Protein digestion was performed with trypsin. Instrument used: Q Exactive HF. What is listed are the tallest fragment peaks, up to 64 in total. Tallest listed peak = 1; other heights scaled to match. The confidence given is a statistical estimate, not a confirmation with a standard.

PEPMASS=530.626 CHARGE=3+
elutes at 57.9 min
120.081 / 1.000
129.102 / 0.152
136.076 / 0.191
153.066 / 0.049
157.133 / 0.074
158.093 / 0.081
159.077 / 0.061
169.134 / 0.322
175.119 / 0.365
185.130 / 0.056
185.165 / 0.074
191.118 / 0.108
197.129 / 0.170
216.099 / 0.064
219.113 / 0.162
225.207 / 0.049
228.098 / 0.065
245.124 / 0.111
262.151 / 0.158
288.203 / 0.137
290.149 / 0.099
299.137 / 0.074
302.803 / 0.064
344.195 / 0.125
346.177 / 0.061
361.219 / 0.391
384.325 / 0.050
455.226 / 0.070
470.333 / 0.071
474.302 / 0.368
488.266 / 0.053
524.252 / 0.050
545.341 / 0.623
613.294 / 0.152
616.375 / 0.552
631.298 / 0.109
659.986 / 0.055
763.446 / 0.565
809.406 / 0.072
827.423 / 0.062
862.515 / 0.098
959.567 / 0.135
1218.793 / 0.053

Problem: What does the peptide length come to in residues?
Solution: 17 residues in total.

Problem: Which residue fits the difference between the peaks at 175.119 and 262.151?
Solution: A gap of 87.032 fits serine (S), residue mass 87.032.

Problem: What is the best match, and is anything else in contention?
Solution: VGGTSASAPVFAAIVSR
P(correct): 99%
Alternatives: none

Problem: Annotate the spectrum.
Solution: {"120.08": "Imm-F", "545.34": "y_5", "763.45": "y_7", "616.38": "y_6", "361.22": "y_3", "474.30": "y_4", "175.12": "y_1", "169.13": "int PV-CO", "197.13": "int PV", "219.11": "int FA", "262.15": "y_2", "613.29": "b_8-H2O", "129.10": "a_2", "959.57": "y_9", "344.20": "y_3-NH3", "245.12": "y_2-NH3", "631.30": "b_8", "191.12": "int FA-CO", "290.15": "int FAA", "862.52": "y_8", "158.09": "y_1-NH3", "157.13": "int AI-CO", "809.41": "b_10-H2O", "455.23": "b_6-H2O", "216.10": "int GGT", "827.42": "b_10", "159.08": "int GT", "185.13": "int AI"}

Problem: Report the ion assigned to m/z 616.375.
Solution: The ion y_6 gives the peak at m/z 616.375; it corresponds to the last 6 residues (AAIVSR), charge 1+.